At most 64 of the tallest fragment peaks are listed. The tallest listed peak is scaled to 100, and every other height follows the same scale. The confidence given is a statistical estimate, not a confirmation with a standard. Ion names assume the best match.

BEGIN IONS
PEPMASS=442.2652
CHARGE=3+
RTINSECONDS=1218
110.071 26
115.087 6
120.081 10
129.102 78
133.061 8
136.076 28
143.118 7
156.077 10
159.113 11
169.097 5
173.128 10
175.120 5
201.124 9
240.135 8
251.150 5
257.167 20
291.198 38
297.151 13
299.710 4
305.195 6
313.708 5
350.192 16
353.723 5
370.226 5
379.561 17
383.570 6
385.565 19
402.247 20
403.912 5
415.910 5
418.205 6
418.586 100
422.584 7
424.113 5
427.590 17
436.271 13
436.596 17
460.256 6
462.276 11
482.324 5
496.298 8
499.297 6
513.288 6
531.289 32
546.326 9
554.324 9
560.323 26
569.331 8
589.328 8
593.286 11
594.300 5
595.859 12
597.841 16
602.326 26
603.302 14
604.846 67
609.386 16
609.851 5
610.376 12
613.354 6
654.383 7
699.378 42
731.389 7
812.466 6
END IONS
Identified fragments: 402.25 (y4) | 531.29 (y5) | 602.33 (y6) | 699.38 (y7) | 350.19 (y7(2+)) | 812.47 (y8) | 613.35 (y11(2+)) | 201.12 (b2) | 257.17 (b4(2+)) | 313.71 (b5(2+)) | 462.28 (b8(2+)) | 554.32 (y10-NH3(2+)) | 604.85 (y11-NH3(2+)) | 496.30 (b4-NH3) | 609.39 (b5-NH3) | 305.20 (b5-NH3(2+)) | 353.72 (b6-NH3(2+)) | 560.32 (b10-NH3(2+)) | 609.85 (b11-NH3(2+)) | 173.13 (a2) | 436.60 (p-NH3(3+))
Putative peptide: VTRRIPAEGRVA
How sure: very strong
Other possibilities: none found
Theoretical neutral mass: 1323.7735 Da
Intensity explained: 38%
Protein match: Glyoxylate reductase/hydroxypyruvate reductase (GRHPR, Q9UBQ7)
Taxon: Homo sapiens
Precursor neutral mass: 1323.774 Da

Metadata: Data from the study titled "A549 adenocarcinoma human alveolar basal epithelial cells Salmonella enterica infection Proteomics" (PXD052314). The study covers Escherichia coli and Homo sapiens. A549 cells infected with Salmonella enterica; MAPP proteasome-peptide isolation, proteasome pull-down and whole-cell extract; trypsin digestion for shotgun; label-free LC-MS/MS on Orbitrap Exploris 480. Recorded for this sample: strain: A549; material: cells. The experiment did not involve protease digestion of the sample. The instrument in this experiment was Orbitrap Exploris 480; ions were fragmented by HCD.